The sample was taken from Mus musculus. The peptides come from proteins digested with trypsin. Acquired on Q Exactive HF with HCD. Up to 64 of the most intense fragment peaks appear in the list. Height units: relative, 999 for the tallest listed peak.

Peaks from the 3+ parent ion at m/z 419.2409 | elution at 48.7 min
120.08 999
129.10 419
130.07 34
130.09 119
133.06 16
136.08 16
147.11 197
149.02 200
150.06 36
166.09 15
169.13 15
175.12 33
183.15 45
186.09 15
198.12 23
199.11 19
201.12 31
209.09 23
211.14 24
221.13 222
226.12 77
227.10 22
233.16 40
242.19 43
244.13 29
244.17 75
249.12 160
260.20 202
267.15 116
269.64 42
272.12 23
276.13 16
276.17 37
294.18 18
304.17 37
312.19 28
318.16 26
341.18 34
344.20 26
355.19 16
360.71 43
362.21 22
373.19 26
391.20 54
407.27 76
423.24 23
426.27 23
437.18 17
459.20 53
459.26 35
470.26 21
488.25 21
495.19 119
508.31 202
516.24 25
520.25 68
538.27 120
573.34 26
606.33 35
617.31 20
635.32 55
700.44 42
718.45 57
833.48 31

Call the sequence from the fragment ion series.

The 3+ precursor at m/z 419.2409 corresponds to a neutral mass of 1254.701 Da.

y series (read from the C-terminus; start 19.018, water plus a proton):
y1 147.11: +128.09 = K
y2 260.20: +113.09 = L/I
y3 407.27: +147.07 = F
y4 508.31: +101.04 = T
y6 718.45: +210.14 = tentatively L/I + P, order unknown
y7 833.48: +115.03 = D
Remainder from the last y ion to MH+: 422.23 = residues not identified by this step

b ions in order from the N-terminus, measured from a proton (1.007):
b 423.24: +422.23 = residues not identified by this step
b 538.27: +115.03 = D
b 635.32: +97.05 = P

Across the two ladders, b 635.32 to the complement of y 508.31: 113.09 = L/I

These steps get as far as <gap 422.23>DPLTFLK, leaving the gaps open. Mass does not tell L from I, so L stands for either.

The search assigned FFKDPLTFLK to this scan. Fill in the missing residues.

422.23: FFK, 422.232 by calculation
Whole peptide: calculated 1254.701 Da, measured 1254.701.

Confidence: 99%
Fragment matches: 120.08 immonium F, 129.10 y1-H2O, 130.09 y1-NH3, 147.11 y1, 183.15 int PL-CO, 211.14 int PL, 221.13 int TF-CO, 242.19 y2-H2O, 244.13 int KD, 249.12 int TF, 260.20 y2, 267.15 a2, 269.64 b4++, 276.17 int FK, 294.18 int PLT-H2O, 312.19 int PLT, 318.16 b5++, 341.18 int KDP, 344.20 int LTF-H2O, 362.21 int LTF, 391.20 int FKD, 407.27 y3, 423.24 b3, 459.26 int PLTF, 488.25 int FKDP, 508.31 y4, 520.25 b4-H2O, 538.27 b4, 617.31 b5-H2O, 635.32 b5, 700.44 y6-H2O, 718.45 y6, 833.48 y7